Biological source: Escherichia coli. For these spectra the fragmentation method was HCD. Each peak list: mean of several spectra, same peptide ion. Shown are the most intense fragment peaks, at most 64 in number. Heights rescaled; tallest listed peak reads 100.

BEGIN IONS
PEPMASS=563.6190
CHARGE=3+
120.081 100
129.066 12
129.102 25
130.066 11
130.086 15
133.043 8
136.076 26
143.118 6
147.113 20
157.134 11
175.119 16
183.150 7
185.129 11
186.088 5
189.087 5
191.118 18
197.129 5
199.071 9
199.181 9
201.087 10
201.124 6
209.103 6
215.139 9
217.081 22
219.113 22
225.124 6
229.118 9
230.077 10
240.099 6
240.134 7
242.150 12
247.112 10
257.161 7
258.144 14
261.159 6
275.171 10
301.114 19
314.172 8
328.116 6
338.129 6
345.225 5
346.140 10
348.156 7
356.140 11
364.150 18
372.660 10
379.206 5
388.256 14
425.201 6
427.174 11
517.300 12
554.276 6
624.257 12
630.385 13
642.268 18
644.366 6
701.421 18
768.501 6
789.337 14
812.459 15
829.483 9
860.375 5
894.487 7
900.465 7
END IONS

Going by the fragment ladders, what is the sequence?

A neutral mass of 1687.835 Da follows from the precursor at m/z 563.6190 with charge 3+.

Reading the y ions from the C-terminus, with water plus a proton (19.018) as the start:
y1 147.113: +128.095 = K
y2 275.171: +128.058 = Q
y3 388.256: +113.085 = L/I
y4 517.300: +129.044 = E
y5 630.385: +113.085 = L/I
y6 701.421: +71.036 = A
y7 829.483: +128.062 = Q
From the last y ion to the whole peptide (MH+): 859.36 = residues not identified by this step

b series, N-terminal end first, starting from the mass of a proton (1.007):
b? 356.140: +355.133 = residues not identified by this step
b? 427.174: +71.034 = A
b? 642.268: +215.094 = a gap that could be N + T, or Q + S
b? 789.337: +147.069 = F
b? 860.375: +71.038 = A

Sequence with mass gaps: {355.133}A{215.094}FAQALELQK. Each L may be isoleucine.

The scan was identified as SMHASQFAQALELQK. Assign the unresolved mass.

SMH accounts for the 355.133 gap (calc. 355.131).
SQ accounts for the 215.094 gap (calc. 215.091).
Its calculated mass is 1687.835 Da, and the precursor gives 1687.835.

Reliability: 99%
Annotated peaks:
y1 +K	147.113
y2 +Q	275.171
y3 +L	388.256
y4 +E	517.300
y5 +L	630.385
y6 +A	701.421
y7 +Q	829.483
b3 +SMH	356.140
b4 +A	427.174
b6 +SQ	642.268
b7 +F	789.337
b8 +A	860.375
y1-H2O	129.102
y1-NH3	130.086
y2-H2O	257.161
y2-NH3	258.144
y7-NH3	812.459
b3-H2O	338.129
b6-H2O	624.257
AL-CO internal	157.134
AL internal	185.129
FA-CO internal	191.118
HA internal	209.103
FA internal	219.113
LQ internal	242.150
ALE internal	314.172
immonium F	120.081